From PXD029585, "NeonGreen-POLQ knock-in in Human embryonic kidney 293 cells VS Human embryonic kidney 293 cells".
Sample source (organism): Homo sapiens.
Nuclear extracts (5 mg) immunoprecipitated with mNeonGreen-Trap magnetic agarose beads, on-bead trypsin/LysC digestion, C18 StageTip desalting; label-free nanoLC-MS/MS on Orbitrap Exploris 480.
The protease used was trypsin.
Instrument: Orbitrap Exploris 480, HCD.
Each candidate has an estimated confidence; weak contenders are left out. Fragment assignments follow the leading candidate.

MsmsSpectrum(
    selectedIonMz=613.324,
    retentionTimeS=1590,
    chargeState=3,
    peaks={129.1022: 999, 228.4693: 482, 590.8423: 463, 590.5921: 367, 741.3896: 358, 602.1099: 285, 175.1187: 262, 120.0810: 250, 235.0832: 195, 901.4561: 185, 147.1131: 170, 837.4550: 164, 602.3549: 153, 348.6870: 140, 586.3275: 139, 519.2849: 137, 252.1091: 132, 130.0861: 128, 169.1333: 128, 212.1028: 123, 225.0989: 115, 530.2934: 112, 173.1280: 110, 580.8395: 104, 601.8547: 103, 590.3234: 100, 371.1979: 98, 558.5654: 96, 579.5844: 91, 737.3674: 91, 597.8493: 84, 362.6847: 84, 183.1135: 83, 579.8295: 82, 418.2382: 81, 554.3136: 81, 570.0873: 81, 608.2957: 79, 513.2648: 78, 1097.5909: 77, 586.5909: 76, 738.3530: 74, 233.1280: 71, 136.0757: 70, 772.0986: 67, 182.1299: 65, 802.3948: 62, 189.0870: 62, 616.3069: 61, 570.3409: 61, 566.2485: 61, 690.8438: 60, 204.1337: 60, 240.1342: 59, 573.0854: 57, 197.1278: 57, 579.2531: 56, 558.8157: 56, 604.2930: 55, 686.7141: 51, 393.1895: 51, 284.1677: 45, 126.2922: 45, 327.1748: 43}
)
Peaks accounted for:
  147.1131 y1
  802.3948 y7
  901.4561 y8
  530.2934 b5
  741.3896 b7
  371.1979 b7++
  129.1022 y1-H2O
  130.0861 y1-NH3
  837.4550 y8-CH4SO
  513.2648 b5-NH3
  362.6847 b7-NH3++
Likeliest peptide: KISSNPNPVVQM[Oxidation]SVGHK (very likely, 90%)
Modified residues: oxidation on M12
Molecular formula: C78H132N24O25S
Share of listed intensity explained: 29%
Bond coverage: 5 of 16
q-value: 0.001
From protein: Extended synaptotagmin-2 (ESYT2, A0FGR8)
Taxon: Homo sapiens
Measured neutral mass: 1836.950 Da
Residues the ladder does not order: K1-N5, P6-N7, P8-V9, Q11-H16